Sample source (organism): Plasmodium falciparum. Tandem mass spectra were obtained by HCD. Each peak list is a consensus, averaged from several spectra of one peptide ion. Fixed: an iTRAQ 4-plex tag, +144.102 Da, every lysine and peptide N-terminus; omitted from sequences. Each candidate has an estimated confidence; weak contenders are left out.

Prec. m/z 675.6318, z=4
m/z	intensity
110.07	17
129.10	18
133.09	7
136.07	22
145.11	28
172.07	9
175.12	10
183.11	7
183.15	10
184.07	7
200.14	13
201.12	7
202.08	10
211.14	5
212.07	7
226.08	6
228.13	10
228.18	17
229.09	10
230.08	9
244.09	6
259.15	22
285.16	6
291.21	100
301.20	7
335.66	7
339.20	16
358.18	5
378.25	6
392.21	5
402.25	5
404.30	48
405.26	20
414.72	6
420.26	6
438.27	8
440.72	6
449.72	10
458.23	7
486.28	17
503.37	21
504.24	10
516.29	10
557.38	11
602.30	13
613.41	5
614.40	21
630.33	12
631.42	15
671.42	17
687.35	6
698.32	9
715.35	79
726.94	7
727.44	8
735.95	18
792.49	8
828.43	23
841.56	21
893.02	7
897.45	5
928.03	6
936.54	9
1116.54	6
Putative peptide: NINDNISSNLENNKPIQVIK
Estimated confidence: 0.99
PTMs: only the fixed ones
Explained intensity: 73%
Bond coverage: 15 of 19
Order taken from the database: I2-N3, D4-N5, S8-N9, P15-I16
What each peak is: y1 = 291.21, b5 = 715.35, y2 = 404.30, whole tag = 145.11, b6 = 828.43, b1 = 259.15, y6 = 841.56, y3 = 503.37, y8++ = 614.40, y10++ = 735.95, b3 = 486.28, y9++ = 671.42, int(PIQ) = 339.20, y4 = 631.42, int(IN-CO) = 200.14, int(ENNK) = 630.33, y7++ = 557.38, int(PI-CO) = 183.15, int(SN) = 202.08, int(IN) = 228.13, int(NN) = 229.09, b5-NH3 = 698.32, y14++ = 936.54, int(ND) = 230.08, y10-NH3++ = 727.44, y11++ = 792.49, int(PIQV) = 438.27, y13++ = 893.02, y10-H2O++ = 726.94, int(SN-H2O) = 184.07, int(IS-H2O) = 183.11, int(IS) = 201.12, int(EN-H2O) = 226.08, a5 = 687.35, b9 = 1116.54, int(EN) = 244.09, y14-NH3++ = 928.03, y4-H2O = 613.41, int(PI) = 211.14, b7-H2O = 897.45